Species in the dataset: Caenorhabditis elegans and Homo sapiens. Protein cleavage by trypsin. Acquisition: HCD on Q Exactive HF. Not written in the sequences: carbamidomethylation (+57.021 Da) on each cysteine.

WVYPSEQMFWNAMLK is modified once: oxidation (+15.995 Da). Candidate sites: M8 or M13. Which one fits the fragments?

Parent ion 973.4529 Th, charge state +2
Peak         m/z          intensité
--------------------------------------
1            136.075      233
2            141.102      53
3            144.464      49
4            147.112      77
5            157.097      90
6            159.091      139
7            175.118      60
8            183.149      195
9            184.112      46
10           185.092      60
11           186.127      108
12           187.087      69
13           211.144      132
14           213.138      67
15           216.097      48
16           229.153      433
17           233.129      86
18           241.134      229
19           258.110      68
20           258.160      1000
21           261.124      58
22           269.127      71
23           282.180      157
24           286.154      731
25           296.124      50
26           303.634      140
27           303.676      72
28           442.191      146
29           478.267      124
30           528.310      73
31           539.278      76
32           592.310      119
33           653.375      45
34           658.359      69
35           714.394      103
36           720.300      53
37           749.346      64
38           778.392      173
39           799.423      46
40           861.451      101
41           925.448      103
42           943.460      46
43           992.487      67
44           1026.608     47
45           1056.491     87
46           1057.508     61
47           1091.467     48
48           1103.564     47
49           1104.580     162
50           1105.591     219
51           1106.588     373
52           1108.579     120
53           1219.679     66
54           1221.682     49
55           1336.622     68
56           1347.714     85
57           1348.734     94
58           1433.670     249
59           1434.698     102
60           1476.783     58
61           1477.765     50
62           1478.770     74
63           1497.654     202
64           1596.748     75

It is M13, and not M8, that fits y4 at 478.267, y5 at 592.310 and y6 at 778.392. The modified residue is M13: WVYPSEQMFWNAM(+15.99)LK.

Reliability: near certain, 99%
Annotation: 136.075 = immonium Y | 147.112 = y1 | 159.091 = immonium W | 258.160 = a2 | 286.154 = b2 | 442.191 = int. PSEQ | 478.267 = y4 | 528.310 = y5-CH4SO | 592.310 = y5 | 714.394 = y6-CH4SO | 720.300 = int. PSEQMF | 749.346 = y12²⁺ | 778.392 = y6 | 925.448 = y7 | 1056.491 = y8 | 1596.748 = y13-CH4SO